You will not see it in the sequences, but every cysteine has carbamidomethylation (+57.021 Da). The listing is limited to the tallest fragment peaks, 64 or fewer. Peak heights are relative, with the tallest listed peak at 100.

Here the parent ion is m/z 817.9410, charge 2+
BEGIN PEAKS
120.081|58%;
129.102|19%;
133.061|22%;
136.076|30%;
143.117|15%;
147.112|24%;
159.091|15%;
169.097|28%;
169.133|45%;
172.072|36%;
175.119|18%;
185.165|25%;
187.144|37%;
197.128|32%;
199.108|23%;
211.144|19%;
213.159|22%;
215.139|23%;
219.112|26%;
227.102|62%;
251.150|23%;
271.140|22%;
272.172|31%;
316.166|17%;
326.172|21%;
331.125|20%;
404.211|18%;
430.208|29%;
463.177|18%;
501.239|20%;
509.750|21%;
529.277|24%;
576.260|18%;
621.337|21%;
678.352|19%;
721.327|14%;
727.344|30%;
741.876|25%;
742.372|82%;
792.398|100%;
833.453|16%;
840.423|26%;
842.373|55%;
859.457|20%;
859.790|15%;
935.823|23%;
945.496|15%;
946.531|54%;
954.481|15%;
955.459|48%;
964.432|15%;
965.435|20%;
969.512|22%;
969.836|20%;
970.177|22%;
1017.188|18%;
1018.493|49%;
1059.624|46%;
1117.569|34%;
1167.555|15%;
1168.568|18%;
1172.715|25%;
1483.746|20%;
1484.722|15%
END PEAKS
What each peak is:
133.061: y1
463.177: y5
576.260: y6
833.453: b7
946.531: b8
1059.624: b9
1172.715: b10
969.512: y10-NH3
136.076: imm. Y
Assignment: LYRTDLALILSAGDN
Confidence in the match: 0.90
Mods: none; Calculated mass: 1633.8675 Da; Mass error: -0.1 ppm; Matched intensity: 14%; Backbone bonds with an ion: 5 of 14; Source protein: Calbindin (Calb1, P12658); Protein's organism: Mus musculus; Neutral mass: 1633.867 Da; Order not shown by the fragments: L1-A7, S11-D14

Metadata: The sample was prepared from Mus musculus. The sample: material: retina; genotype: wild type; health: healthy; time: postnatal day 38; setting: dark rearing to postnatal day 28, then cyclic light rearing for 9 days; sex: female. Digest: trypsin. Fragmentation: HCD; instrument: Q Exactive.